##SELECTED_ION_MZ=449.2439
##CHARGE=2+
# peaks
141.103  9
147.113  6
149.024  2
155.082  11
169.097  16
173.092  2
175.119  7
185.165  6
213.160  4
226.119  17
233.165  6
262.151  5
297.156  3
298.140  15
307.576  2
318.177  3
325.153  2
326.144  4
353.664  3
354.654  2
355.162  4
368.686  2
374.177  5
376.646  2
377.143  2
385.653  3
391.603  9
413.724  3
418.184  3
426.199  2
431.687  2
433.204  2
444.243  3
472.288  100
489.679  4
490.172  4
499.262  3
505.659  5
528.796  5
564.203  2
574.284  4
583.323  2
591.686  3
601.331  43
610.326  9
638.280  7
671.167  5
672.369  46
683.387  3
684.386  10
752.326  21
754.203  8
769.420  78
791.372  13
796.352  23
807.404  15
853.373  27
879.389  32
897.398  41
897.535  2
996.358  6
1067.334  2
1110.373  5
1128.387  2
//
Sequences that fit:
#1 AGPAEPLSR (prob. 99%)
Modified residues: none
Chemical formula: C38H64N12O13
Calculated mass: 896.4716 Da
Precursor mass error: +1.9 ppm
From protein: Microtubule cross-linking factor 1 (Mtcl1, Q3UHU5)
Species: Mus musculus
Order not shown by the fragments: P6-L7
Marked peaks:
141.10 internal PA-CO
155.08 internal GP
169.10 internal PA
175.12 y1
226.12 b3
262.15 y2
297.16 b4
298.14 internal PAE
355.16 internal GPAE
413.72 y8^2
426.20 b5
472.29 y4
583.32 y5-H2O
601.33 y5
672.37 y6
769.42 y7

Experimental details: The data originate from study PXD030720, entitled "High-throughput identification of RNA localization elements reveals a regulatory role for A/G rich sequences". Sample origin: Mus musculus. The sample: material: RNA pull-down eluate from differentiated neuronal cell lysate; extract: desthiobiotinylated RNA affinity purification. The proteins had been digested by trypsin. The instrument used was Q Exactive HF. Peaks come from MaxQuant's processed lists, in which most multiply charged fragments are given as 1+.